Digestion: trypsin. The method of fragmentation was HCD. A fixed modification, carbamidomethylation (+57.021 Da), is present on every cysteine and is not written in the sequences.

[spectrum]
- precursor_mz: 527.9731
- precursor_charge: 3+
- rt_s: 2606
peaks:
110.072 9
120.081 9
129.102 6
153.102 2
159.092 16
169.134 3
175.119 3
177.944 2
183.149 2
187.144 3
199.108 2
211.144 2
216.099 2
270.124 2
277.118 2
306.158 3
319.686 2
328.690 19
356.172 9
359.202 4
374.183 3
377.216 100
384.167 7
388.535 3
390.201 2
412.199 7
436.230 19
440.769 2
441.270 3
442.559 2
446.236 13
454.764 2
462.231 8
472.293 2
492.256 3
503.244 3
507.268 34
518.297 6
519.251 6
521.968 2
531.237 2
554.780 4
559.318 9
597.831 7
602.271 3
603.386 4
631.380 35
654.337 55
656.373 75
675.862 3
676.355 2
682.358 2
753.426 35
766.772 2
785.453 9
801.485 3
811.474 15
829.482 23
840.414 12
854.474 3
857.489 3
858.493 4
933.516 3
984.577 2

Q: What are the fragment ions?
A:
120.08,imm. F
175.12,y1
183.15,internal LP-CO
199.11,internal PT
211.14,internal LP
277.12,internal FE
319.69,y6-H2O(2+)
328.69,y6(2+)
359.20,y3
377.22,y7(2+)
390.20,internal FEL
446.24,y4
454.76,b8-H2O(2+)
518.30,b4
521.97,precursor-H2O(3+)
559.32,y5
603.39,a5
631.38,b5
656.37,y6
753.43,y7
801.49,a7
811.47,b7-H2O
829.48,b7
854.47,y8
933.52,y9-H2O

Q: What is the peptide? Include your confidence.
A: KFELLPTPPLSPSR
Est. probability: 99%

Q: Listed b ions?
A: b4, b5 and b7.

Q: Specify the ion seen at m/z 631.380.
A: m/z 631.380 is due to b5, that is, the first 5 residues (KFELL), charge 1+.